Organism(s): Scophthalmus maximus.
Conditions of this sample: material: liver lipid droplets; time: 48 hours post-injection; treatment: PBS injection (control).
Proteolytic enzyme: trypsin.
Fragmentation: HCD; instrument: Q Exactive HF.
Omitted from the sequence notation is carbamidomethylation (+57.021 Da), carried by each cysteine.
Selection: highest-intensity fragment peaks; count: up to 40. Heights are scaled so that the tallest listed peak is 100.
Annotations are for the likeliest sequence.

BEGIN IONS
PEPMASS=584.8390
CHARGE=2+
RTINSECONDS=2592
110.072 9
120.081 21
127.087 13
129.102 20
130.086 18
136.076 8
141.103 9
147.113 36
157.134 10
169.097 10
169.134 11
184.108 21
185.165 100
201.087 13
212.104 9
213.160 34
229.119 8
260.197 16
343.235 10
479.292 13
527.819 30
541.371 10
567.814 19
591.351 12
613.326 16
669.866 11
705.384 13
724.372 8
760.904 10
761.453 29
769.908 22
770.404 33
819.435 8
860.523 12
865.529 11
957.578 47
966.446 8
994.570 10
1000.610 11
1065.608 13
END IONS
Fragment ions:
y(1) 147.113
y(3) 343.235
y(5) 591.351
y(7) 761.453
y(8) 860.523
y(9) 957.578
y(9)^2 479.292
y(10)^2 527.819
b(2) 212.104
y(1)-H2O 129.102
y(1)-NH3 130.086
a(2) 184.108
immonium F 120.081
Best match: NPPVAVTFPVK
Certainty: very high
Modifications: none; Molecular formula: C56H89N13O14; Explained intensity: 38%; Bond coverage: 7 of 10; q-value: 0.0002; Neutral mass: 1167.663 Da